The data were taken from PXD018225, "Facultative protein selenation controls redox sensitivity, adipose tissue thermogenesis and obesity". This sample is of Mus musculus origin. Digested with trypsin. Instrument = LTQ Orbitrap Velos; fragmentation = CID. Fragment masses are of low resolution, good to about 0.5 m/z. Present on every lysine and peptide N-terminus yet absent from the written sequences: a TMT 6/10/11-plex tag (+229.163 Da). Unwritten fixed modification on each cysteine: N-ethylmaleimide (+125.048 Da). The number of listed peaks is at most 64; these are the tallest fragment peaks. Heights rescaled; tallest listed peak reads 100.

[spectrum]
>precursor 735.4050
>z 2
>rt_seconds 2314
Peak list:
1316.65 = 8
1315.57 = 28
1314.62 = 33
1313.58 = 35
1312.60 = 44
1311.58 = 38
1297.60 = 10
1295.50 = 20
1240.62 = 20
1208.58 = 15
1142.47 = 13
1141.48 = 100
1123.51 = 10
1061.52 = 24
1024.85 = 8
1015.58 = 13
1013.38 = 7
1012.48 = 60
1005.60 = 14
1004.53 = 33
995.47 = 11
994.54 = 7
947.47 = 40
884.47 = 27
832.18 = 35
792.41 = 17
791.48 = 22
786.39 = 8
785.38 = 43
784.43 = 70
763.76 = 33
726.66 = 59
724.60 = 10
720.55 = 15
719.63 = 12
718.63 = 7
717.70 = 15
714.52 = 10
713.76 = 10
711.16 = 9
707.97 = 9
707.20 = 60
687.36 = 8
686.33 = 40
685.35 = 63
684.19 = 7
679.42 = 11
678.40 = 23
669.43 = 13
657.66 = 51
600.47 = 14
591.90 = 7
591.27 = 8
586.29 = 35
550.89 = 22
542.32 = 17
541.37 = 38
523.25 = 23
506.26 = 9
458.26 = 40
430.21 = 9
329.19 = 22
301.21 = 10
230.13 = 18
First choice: VEQVVYGGFSR [0.99]
Modifications: only the fixed ones | Formula: C64[13C]4H105N16[15N]O19 | Calculated monoisotopic mass: 1468.7877 Da | Precursor mass error: +5.3 ppm | Bond coverage: 10 of 10 | Protein's organism: Mus musculus | Observed mass: 1468.795 Da | Order not shown by the fragments: none
Peak annotations:
301.21,a1
329.19,b1
430.21,a2
458.26,b2
523.25,y5
586.29,b3
685.35,b4
726.66,p-18^2
784.43,b5
785.38,y7
786.39,y7 M+1
884.47,y8
947.47,b6
994.54,y9-18
995.47,y9-17
1004.53,b7
1005.60,b7 M+1
1012.48,y9
1013.38,y9 M+1
1061.52,b8
1123.51,y10-18
1141.48,y10
1142.47,y10 M+1
1208.58,b9
1295.50,b10